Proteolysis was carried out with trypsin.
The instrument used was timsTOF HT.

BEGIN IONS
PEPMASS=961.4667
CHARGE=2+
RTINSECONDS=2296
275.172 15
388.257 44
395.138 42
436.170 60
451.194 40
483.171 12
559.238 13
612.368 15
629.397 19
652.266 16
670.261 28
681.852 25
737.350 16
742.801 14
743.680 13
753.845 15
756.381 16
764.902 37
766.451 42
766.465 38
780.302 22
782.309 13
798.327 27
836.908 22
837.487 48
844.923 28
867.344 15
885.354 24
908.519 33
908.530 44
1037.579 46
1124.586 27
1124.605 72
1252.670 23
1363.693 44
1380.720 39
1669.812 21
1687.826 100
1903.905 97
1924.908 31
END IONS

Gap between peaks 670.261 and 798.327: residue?
Observed difference: 128.066. Matching residue: glutamine (Q). Residue mass: 128.059.

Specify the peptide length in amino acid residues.
Its length is 16 residues.

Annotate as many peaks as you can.
275.172: y2, 388.257: y3, 395.138: b3, 612.368: y5-NH3, 629.397: y5, 652.266: b5-H2O, 670.261: b5, 681.852: y12-H2O 2+, 766.451: y6, 780.302: b6-H2O, 798.327: b6, 837.487: y7, 867.344: b7-H2O, 885.354: b7, 908.530: y8, 1037.579: y9, 1124.605: y10, 1252.670: y11, 1363.693: y12-NH3, 1380.720: y12, 1669.812: y14-H2O, 1687.826: y14

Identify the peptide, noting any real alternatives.
SFC[Carbamidomethyl]FQQSEAAHQLLQK (99%)

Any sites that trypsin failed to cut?
No missed sites.

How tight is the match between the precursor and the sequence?
The expected m/z is 961.4649, making the error +1.9 ppm.

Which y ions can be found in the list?
y2, y3, y5, y6, y7, y8, y9, y10, y11, y12 and y14.